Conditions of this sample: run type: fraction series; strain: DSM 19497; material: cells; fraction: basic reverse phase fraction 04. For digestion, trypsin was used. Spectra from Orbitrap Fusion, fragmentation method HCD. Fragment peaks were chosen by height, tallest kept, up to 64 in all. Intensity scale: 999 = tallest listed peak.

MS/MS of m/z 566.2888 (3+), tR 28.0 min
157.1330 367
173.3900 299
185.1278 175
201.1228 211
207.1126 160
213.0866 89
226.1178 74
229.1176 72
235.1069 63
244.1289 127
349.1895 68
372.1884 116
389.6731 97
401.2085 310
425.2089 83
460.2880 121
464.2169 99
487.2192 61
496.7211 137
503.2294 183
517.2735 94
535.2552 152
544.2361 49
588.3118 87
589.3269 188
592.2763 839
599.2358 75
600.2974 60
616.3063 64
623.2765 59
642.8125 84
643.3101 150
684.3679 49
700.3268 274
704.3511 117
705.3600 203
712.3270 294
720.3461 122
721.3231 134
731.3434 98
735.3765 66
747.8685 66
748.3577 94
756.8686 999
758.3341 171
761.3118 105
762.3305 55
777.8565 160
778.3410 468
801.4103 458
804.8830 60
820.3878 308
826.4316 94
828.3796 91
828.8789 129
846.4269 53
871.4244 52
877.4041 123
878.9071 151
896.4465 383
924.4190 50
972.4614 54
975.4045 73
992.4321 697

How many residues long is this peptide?
It has 15 residues.

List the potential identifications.
ALLDRN[Deamidated]PDPDEATIR 99%

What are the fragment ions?
157.1330 a2, 185.1278 b2, 401.2085 y7++, 460.2880 y4, 589.3269 y5, 642.8125 y11++, 684.3679 b6, 700.3268 y12++, 704.3511 y6, 747.8685 y13-H2O++, 748.3577 y13-NH3++, 756.8686 y13++, 801.4103 y7, 896.4465 b8

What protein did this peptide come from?
Carbon monoxide dehydrogenase small chain (cutS, A0A0D8FW06), residues 111 to 125.